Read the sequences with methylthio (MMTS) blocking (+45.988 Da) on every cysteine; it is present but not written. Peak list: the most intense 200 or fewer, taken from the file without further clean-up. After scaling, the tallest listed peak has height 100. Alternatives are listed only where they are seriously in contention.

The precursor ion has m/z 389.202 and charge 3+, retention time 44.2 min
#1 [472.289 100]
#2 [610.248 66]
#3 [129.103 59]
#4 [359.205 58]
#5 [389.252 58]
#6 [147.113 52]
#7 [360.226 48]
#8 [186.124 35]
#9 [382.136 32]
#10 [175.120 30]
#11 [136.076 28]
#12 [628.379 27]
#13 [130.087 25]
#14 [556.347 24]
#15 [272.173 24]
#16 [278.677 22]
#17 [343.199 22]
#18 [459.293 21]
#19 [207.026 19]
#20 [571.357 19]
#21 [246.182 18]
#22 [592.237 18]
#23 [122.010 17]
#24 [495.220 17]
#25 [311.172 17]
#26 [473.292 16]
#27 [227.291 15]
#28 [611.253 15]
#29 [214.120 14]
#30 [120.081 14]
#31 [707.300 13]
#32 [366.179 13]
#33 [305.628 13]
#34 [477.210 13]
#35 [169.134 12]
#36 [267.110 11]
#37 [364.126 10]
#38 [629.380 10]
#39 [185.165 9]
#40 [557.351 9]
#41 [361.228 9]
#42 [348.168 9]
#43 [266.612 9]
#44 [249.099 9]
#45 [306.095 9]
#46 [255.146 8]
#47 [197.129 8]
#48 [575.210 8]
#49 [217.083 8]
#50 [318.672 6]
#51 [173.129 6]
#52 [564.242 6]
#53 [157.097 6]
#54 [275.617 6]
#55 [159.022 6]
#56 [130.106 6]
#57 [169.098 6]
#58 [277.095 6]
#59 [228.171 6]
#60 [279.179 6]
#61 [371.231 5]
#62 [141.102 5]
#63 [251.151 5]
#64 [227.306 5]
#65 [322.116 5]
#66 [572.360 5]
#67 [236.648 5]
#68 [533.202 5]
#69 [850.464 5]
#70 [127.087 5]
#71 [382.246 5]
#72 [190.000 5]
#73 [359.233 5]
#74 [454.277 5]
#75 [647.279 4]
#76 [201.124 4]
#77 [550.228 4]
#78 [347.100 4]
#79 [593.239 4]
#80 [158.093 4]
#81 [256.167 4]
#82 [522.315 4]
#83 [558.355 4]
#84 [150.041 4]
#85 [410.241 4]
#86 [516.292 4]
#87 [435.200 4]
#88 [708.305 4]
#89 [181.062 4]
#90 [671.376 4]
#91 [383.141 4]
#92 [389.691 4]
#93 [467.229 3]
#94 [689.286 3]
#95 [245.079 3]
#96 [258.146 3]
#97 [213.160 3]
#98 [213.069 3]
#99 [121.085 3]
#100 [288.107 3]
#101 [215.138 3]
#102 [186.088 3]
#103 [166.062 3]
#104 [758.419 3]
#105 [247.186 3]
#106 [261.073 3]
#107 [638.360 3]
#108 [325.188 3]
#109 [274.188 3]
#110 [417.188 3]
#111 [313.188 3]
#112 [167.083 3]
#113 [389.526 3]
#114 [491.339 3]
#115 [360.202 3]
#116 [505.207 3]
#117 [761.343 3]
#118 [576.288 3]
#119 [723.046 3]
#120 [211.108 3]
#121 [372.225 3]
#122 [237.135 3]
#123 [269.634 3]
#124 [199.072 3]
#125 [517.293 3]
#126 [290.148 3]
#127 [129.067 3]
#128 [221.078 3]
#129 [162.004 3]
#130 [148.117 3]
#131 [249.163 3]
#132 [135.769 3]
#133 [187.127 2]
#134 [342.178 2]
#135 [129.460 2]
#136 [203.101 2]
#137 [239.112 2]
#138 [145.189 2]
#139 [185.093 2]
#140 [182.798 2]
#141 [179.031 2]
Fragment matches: y1-18 = 129.103, y1-17 = 130.087, y1-18 13C = 130.106, y1 = 147.113, y1 13C = 148.117, a2 = 217.083, y2-18 = 228.171, b4-18^2 = 239.112, b2 = 245.079, y2 = 246.182, y2 13C = 247.186, y5^2 = 278.677, y5^2 13C = 279.179, b5^2 = 305.628, internal PVN = 311.172, internal VNV = 313.188, y3-17 = 343.199, y3 = 360.226, y3 13C = 361.228, b3-18 = 364.126, internal HLD = 366.179, b3 = 382.136, b3 13C = 383.141, internal PVNV = 410.241, y4 = 459.293, a4 = 467.229, b4-18 = 477.210, b4 = 495.220, y5 = 556.347, y5 13C = 557.351, y5 13C2 = 558.355, b5-18 = 592.237, b5-18 13C = 593.239, b5 = 610.248, b5 13C = 611.253, y6 = 671.376, b6-18 = 689.286, b6 = 707.300, b6 13C = 708.305
Candidates:
- DEHLDPVNVK, probability 90%
Calculated mass: 1164.5775 Da
Bonds covered: 8 of 9
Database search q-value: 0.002

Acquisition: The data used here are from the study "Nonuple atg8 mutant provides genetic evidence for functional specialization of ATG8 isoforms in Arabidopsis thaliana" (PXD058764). Sample source (organism): Arabidopsis thaliana. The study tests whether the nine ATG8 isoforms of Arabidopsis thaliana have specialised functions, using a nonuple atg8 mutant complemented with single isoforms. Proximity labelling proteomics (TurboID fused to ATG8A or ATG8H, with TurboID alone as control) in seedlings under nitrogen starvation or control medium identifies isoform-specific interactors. Conditions of this sample: strain: Col-0; material: seedlings, 7-day-old; extract: streptavidin pull-down of biotinylated proteins, on-bead trypsin digest. Digestion enzyme: trypsin. These are HCD spectra acquired on Orbitrap Exploris 480.